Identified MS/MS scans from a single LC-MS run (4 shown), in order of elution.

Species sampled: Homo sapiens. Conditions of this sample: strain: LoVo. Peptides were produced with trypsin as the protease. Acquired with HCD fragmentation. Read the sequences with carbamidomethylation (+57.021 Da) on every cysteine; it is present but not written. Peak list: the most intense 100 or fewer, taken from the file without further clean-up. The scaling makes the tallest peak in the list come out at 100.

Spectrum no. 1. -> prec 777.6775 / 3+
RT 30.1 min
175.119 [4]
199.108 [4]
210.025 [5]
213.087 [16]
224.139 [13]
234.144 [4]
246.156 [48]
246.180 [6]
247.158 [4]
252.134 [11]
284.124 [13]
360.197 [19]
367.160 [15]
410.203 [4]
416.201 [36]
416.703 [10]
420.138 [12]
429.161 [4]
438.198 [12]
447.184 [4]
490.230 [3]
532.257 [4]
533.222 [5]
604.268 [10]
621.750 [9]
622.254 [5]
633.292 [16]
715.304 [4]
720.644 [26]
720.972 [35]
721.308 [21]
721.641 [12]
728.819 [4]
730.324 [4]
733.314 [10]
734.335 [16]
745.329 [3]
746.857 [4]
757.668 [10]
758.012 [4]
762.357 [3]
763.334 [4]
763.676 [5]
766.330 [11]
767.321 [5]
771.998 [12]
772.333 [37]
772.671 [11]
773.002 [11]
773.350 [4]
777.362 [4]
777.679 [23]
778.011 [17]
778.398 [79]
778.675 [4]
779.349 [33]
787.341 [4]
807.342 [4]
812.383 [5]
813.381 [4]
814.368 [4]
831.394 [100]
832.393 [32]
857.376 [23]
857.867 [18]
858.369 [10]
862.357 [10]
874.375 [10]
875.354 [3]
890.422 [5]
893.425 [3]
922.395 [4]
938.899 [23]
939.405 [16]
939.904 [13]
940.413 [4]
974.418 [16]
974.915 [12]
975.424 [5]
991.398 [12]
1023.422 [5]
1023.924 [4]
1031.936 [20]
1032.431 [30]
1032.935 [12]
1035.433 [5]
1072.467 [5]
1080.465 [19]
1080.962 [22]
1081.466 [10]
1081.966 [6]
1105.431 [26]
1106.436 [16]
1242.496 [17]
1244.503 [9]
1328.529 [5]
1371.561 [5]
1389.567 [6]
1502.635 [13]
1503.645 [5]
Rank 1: [+43.0058]-KPDAYTEQLHNEEENEDAR, 0.98
Source protein: Proton-transporting V-type ATPase complex assembly regulator TMEM9 (TMEM9, Q9P0T7)
Labelled peaks: 175.12 (y1), 246.16 (y2), 490.23 (y4), 604.27 (y5), 733.31 (y6), 367.16 (y6^2+), 862.36 (y7), 991.40 (y8), 1105.43 (y9), 1242.50 (y10), 621.75 (y10^2+), 857.38 (y14^2+), 938.90 (y15^2+), 974.42 (y16^2+), 1031.94 (y17^2+), 1080.47 (y18^2+), 720.64 (y18^3+), 715.30 (y6-18), 1023.42 (y17-17^2+), 252.13 (b2-17), 438.20 (b4-17), 772.00 (precursor-17^3+), 777.68 (precursor^3+), 284.12 (internal PDA), 447.18 (internal PDAY), 247.16 (y2 isotope), 622.25 (y10^2+ isotope), 720.97 (y18^3+ isotope), 721.31 (y18^3+ 2nd isotope), 721.64 (y18^3+ 3rd isotope), 778.01 (precursor^3+ isotope), 939.41 (y15^2+ isotope), 939.90 (y15^2+ 2nd isotope), 940.41 (y15^2+ 3rd isotope), 974.92 (y16^2+ isotope), 975.42 (y16^2+ 2nd isotope), 1023.92 (y17-17^2+ isotope), 1032.43 (y17^2+ isotope), 1032.94 (y17^2+ 2nd isotope), 1080.96 (y18^2+ isotope), 1081.47 (y18^2+ 2nd isotope), 1081.97 (y18^2+ 3rd isotope), 1106.44 (y9 isotope)
Further peaks fit a co-eluting peptide: SKEGDVEEPTDDSLPTTGDAGGR [z=3] - 360.20 (y4), 633.29 (y7), 831.39 (y9), 874.38 (b8), 1389.57 (b13)

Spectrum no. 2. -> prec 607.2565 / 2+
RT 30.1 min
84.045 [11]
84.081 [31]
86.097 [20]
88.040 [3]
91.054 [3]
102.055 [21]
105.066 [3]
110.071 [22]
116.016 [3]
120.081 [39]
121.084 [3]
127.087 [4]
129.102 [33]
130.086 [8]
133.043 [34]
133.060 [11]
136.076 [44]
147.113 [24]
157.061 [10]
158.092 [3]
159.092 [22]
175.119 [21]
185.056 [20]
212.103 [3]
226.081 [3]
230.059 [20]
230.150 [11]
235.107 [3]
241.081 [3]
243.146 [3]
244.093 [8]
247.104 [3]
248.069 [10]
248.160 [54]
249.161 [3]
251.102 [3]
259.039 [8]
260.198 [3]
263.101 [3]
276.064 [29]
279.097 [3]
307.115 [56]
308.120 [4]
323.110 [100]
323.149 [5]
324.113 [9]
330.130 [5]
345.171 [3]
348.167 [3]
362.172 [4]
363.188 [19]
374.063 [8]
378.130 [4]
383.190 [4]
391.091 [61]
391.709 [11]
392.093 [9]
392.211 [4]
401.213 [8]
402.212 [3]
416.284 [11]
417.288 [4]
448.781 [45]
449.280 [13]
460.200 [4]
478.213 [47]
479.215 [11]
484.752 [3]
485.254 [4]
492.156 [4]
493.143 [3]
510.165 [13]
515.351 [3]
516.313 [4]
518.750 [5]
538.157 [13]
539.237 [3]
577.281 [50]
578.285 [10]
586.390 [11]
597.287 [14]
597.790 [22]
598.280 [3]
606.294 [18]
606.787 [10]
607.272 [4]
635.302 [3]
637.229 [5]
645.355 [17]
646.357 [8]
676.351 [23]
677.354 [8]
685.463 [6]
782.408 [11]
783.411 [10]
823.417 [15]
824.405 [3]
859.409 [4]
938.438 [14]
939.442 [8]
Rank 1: CDDFVVN[+0.9840]DTK, 0.99
Source protein: Ubiquitin carboxyl-terminal hydrolase 3 (USP3, Q9Y6I4)
Labelled peaks: 147.11 (y1), 248.16 (y2), 363.19 (y3), 478.21 (y4), 577.28 (y5), 676.35 (y6), 823.42 (y7), 938.44 (y8), 276.06 (b2), 391.09 (b3), 538.16 (b4), 637.23 (b5), 129.10 (y1-18), 130.09 (y1-17), 230.15 (y2-18), 345.17 (y3-18), 460.20 (y4-18), 133.04 (a1), 248.07 (a2), 510.17 (a4), 330.13 (internal VN[+0.9840]D), 362.17 (internal DFV), 378.13 (internal DDF), 84.08 (immonium K-17), 88.04 (immonium D), 120.08 (immonium F), 121.08 (immonium F isotope), 249.16 (y2 isotope), 392.09 (b3 isotope), 479.22 (y4 isotope), 578.29 (y5 isotope), 677.35 (y6 isotope), 939.44 (y8 isotope)

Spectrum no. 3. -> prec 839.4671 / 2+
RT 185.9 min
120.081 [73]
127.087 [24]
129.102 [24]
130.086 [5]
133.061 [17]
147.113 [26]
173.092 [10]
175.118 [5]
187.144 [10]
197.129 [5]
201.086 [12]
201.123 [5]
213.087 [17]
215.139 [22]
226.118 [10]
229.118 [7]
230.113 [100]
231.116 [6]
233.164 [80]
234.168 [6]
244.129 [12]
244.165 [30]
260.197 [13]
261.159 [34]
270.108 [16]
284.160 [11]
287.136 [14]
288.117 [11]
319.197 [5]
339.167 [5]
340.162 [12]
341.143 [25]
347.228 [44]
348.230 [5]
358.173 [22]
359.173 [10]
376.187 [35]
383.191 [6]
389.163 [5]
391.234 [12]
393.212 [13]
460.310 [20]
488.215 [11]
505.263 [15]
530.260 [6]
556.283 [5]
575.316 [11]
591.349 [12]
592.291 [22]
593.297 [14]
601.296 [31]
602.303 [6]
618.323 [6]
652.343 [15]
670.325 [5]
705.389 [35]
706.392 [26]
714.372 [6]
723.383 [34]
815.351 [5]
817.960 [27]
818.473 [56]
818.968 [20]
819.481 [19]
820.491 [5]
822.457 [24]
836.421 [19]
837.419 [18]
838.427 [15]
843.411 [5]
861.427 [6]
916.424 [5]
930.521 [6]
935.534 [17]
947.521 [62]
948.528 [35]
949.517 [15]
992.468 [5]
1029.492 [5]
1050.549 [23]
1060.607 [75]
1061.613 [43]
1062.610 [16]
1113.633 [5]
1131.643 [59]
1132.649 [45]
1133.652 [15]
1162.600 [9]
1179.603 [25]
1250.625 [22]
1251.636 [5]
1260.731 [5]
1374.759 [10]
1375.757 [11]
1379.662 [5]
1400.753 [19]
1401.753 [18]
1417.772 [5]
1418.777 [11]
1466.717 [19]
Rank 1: FLDK[+43.0058]ALELNMLSLK, 0.95
Source protein: Phosphoserine aminotransferase (PSAT1, Q9Y617)
Labelled peaks: 147.11 (y1), 260.20 (y2), 347.23 (y3), 460.31 (y4), 591.35 (y5), 705.39 (y6), 818.47 (y7), 947.52 (y8), 1060.61 (y9), 1131.64 (y10), 1417.77 (y12), 261.16 (b2), 376.19 (b3), 618.32 (b5), 129.10 (y1-18), 130.09 (y1-17), 1113.63 (y10-18), 1400.75 (y12-17), 358.17 (b3-18), 530.26 (b4-17), 601.30 (b5-17), 233.16 (a2), 201.12 (internal LS), 229.12 (internal LD), 287.14 (internal DK[+43.0058]), 359.17 (internal LNM), 488.22 (internal ELNM), 120.08 (immonium F), 234.17 (a2 isotope), 348.23 (y3 isotope), 602.30 (b5-17 isotope), 706.39 (y6 isotope), 819.48 (y7 isotope), 820.49 (y7 2nd isotope), 948.53 (y8 isotope), 1061.61 (y9 isotope), 1062.61 (y9 2nd isotope), 1132.65 (y10 isotope), 1133.65 (y10 2nd isotope), 1401.75 (y12-17 isotope)

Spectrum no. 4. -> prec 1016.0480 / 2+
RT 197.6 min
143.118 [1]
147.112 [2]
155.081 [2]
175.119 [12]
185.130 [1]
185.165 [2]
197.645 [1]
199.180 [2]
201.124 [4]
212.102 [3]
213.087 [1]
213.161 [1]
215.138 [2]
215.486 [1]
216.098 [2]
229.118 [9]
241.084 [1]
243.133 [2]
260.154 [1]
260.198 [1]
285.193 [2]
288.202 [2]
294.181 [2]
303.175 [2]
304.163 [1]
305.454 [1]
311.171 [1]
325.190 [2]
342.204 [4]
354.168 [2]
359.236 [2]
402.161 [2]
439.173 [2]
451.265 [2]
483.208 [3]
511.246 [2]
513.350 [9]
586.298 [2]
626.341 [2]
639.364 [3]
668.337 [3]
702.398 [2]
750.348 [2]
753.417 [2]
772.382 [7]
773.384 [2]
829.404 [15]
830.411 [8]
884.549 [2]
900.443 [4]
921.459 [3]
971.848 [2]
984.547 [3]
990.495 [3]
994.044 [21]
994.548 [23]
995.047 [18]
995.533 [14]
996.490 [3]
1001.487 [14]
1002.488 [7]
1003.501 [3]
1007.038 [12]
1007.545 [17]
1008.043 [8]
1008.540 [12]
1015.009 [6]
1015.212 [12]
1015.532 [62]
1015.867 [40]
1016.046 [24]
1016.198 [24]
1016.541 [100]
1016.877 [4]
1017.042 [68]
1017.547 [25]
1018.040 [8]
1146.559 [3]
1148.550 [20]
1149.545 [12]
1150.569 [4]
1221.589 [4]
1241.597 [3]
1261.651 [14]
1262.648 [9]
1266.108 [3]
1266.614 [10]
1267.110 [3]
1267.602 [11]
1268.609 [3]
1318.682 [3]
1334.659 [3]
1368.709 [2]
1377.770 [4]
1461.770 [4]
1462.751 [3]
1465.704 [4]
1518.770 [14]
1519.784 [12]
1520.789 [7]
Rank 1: DLLK[+43.0058]GSLLFTAGPLEEER, 0.95
Source protein: Biliverdin reductase A (BLVRA, P53004)
Labelled peaks: 175.12 (y1), 304.16 (y2), 772.38 (y6), 829.40 (y7), 900.44 (y8), 1001.49 (y9), 1148.55 (y10), 1261.65 (y11), 1461.77 (y13), 1518.77 (y14), 229.12 (b2), 342.20 (b3), 753.42 (b7-17), 201.12 (a2), 1007.04 (precursor-18^2+), 1007.55 (precursor-17^2+), 1016.05 (precursor^2+), 155.08 (internal GP), 215.14 (internal LE-28), 243.13 (internal LE), 285.19 (internal LK[+43.0058]), 773.38 (y6 isotope), 830.41 (y7 isotope), 1002.49 (y9 isotope), 1008.04 (precursor-17^2+ isotope), 1008.54 (precursor-17^2+ 2nd isotope), 1149.55 (y10 isotope), 1262.65 (y11 isotope), 1519.78 (y14 isotope), 1520.79 (y14 2nd isotope)